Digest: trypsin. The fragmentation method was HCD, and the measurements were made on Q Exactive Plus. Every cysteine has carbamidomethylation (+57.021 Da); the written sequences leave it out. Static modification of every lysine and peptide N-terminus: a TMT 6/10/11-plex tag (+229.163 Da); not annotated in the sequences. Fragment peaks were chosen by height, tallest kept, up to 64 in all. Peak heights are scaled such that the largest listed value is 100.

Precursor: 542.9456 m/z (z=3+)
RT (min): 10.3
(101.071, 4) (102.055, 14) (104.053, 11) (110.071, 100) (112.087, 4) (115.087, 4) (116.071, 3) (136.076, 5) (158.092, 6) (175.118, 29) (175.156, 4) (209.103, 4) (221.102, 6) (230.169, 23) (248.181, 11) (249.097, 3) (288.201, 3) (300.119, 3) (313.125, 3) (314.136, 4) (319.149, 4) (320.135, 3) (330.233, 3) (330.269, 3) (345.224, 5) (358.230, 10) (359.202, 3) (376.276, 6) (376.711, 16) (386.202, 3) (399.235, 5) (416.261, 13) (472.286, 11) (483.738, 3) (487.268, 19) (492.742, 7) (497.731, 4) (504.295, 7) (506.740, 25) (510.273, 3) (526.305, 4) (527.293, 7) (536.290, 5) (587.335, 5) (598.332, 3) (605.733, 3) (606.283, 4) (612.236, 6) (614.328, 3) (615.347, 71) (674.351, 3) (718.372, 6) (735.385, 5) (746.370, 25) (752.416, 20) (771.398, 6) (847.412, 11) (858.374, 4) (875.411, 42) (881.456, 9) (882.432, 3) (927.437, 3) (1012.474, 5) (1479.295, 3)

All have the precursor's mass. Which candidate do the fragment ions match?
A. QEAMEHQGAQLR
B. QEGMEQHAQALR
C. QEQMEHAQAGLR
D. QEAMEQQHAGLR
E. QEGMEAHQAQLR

C
b and y ions matched in the spectrum: 6 for A, 4 for B, 14 for C, 7 for D and 12 for E.

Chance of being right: 0.99
Marked peaks:
y1: 175.118
y2: 288.201
y3: 345.224
y4: 416.261
y7: 752.416
y7²⁺: 376.711
y8: 881.456
b1: 358.230
b2: 487.268
b4: 746.370
b5: 875.411
b6: 1012.474
b6²⁺: 506.740
b8²⁺: 606.283
y1-NH3: 158.092
y4-NH3: 399.235
y5-NH3: 527.293
y6-NH3: 598.332
y7-NH3: 735.385
b5-NH3: 858.374
b6-H2O²⁺: 497.731
a1: 330.233
a3: 587.335
a4: 718.372
a5: 847.412
int HA: 209.103
imm. Q: 101.071
imm. E: 102.055
imm. M: 104.053
imm. H: 110.071
imm. R-NH3: 112.087
tag ion: 230.169